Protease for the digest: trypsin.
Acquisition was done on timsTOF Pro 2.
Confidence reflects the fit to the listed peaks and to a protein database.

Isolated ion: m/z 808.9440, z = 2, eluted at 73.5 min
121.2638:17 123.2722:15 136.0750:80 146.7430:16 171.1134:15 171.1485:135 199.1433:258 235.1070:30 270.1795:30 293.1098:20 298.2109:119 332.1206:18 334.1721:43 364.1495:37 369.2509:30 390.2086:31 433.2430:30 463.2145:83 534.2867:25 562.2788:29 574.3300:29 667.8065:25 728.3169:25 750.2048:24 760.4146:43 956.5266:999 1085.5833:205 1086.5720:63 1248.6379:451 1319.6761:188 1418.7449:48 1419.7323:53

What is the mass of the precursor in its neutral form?
1615.873 Da, calculated as (m/z − 1.00728) × 2.

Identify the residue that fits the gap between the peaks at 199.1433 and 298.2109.
Gap 99.0676: valine (V), residue mass 99.0684.

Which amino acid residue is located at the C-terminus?
Arginine (R).

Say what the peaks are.
956.5266 y9 | 1248.6379 y11 | 199.1433 b2 | 1085.5833 y10 | 1319.6761 y12 | 171.1485 a2 | 298.2109 b3 | 136.0750 imm Y | 1418.7449 y13 | 760.4146 y7 | 364.1495 AYE internal | 390.2086 y4 | 369.2509 b4 | 235.1070 AY internal | 270.1795 VVA internal | 433.2430 VVAY internal | 574.3300 y6 | 534.2867 y10-H2O++ | 171.1134 VA internal

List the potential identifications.
VVVAYEPVWAIGTGR (0.99)

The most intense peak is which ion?
The annotation at m/z 956.5266 is y9, which stands for the last 9 residues (PVWAIGTGR), charge 1+.

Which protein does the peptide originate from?
Triosephosphate isomerase (GSPATT00035829001, A0C7D2), residues 162 to 176.

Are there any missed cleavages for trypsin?
None were missed.